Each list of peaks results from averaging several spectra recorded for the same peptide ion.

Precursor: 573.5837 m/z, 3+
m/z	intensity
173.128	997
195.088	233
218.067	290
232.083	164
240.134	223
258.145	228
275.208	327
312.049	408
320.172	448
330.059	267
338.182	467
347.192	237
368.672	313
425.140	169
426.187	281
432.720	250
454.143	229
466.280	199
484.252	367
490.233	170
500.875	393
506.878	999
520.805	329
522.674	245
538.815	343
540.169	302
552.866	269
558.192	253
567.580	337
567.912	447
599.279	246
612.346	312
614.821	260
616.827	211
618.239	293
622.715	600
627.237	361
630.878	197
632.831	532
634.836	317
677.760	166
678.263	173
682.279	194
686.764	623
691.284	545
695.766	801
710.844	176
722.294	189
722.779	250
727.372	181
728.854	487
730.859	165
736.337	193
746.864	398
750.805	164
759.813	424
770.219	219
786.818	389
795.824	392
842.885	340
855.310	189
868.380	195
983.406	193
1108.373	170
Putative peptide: KSIHGDDDDHDHAEK - 0.99
Intensity explained: 32%; Cleavages seen: 10 of 14; Protein: High-affinity zinc uptake system protein ZnuA (znuA, P39172); Protein positions: 116-130; Organism: Escherichia coli; Residues the ladder does not order: S2-I3, G5-D8
Annotation:
347.19,y3
484.25,y4
599.28,y5
736.34,y6
368.67,y6^2
426.19,y7^2
627.24,y11^2
695.77,y12^2
795.82,y14^2
466.28,b4
868.38,b8
983.41,b9
722.29,b13^2
786.82,b14^2
258.15,y2-H2O
678.26,b12-NH3^2
567.58,p-H2O^3
567.91,p-NH3^3
320.17,int(SIH-H2O)
338.18,int(SIH)
425.14,int(HGDD)

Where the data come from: The biological material was derived from Escherichia coli. Fragmented by HCD.